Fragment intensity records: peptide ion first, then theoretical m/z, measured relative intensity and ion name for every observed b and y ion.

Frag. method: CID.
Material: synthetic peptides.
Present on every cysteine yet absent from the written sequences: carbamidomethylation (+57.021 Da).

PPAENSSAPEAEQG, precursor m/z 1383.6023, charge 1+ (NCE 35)
395.193	18	b4
509.235	18	b5
533.220	5	y5
596.267	29	b6
630.273	71	y6
683.299	18	b7
701.310	20	y7
754.337	100	b8
788.342	3	y8
851.389	2	b9
875.374	4	y9
980.432	62	b10
989.417	7	y10
1051.469	32	b11
1118.460	5	y11
1180.512	81	b12
1189.497	13	y12
1286.550	27	y13
1308.570	44	b13

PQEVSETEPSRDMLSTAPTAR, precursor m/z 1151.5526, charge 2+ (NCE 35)
355.161	7	b3
444.257	13	y4
454.230	9	b4
515.294	6	y5
541.262	4	b5
609.817	1	y11 2+
616.341	6	y6
653.333	1	y12 2+
670.304	4	b6
678.307	1	b12 2+
701.859	33	y13 2+
703.373	24	y7
743.828	2	b13 2+
766.380	3	y14 2+
771.352	4	b7
816.457	32	y8
843.886	1	b15 2+
881.425	6	y16 2+
894.409	2	b16 2+
900.395	10	b8
924.941	6	y17 2+
929.928	6	b17 2+
947.498	100	y9
974.476	56	y18 2+
978.454	2	b18 2+
1028.978	2	b19 2+
1038.997	9	y19 2+
1062.525	27	y10
1064.497	4	b20 2+
1084.479	4	b10
1103.026	5	y20 2+
1218.626	9	y11
1240.580	11	b11
1355.607	79	b12
1402.711	33	y13
1486.648	4	b13
1599.732	9	b14
1632.801	3	y15
1686.764	1	b15
1787.812	2	b16
1858.849	11	b17

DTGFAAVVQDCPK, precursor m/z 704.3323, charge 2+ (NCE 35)
244.166	7	y2
274.103	3	b3
404.196	18	y3
421.172	11	b4
458.731	1	y8 2+
492.209	26	b5
494.250	1	y9 2+
519.223	25	y4
563.246	35	b6
567.784	5	y10 2+
596.295	12	y11 2+
646.819	5	y12 2+
647.282	55	y5
662.314	68	b7
746.350	100	y6
761.383	36	b8
845.419	61	y7
889.441	13	b9
916.456	56	y8
987.493	51	y9
1004.468	16	b10
1134.561	3	y10
1164.499	14	b11
1191.583	2	y11

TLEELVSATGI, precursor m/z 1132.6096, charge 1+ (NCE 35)
547.309	3	y6
586.308	9	b5
660.393	4	y7
685.377	34	b6
772.409	13	b7
789.435	3	y8
843.446	47	b8
918.478	2	y9
944.494	100	b9
1001.515	33	b10

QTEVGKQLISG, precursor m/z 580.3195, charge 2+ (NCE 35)
230.114	4	b2
276.155	6	y3
351.711	4	y7 2+
359.156	6	b3
389.239	2	y4
401.245	6	y8 2+
442.745	20	b8 2+
458.225	10	b4
465.766	10	y9 2+
499.287	50	b9 2+
515.246	12	b5
516.290	18	y10 2+
517.298	6	y5
542.803	100	b10 2+
643.341	4	b6
645.393	14	y6
702.414	18	y7
771.400	4	b7
801.483	10	y8
884.484	14	b8
930.525	6	y9
997.568	12	b9

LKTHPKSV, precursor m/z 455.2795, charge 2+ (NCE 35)
205.118	21	y2
242.186	36	b2
333.213	6	y3
334.690	4	y6 2+
343.234	10	b3
353.224	27	b6 2+
396.740	16	b7 2+
398.737	24	y7 2+
430.266	96	y4
480.293	68	b4
567.325	19	y5
577.346	2	b5
668.373	100	y6
705.441	38	b6
792.473	1	b7
796.468	3	y7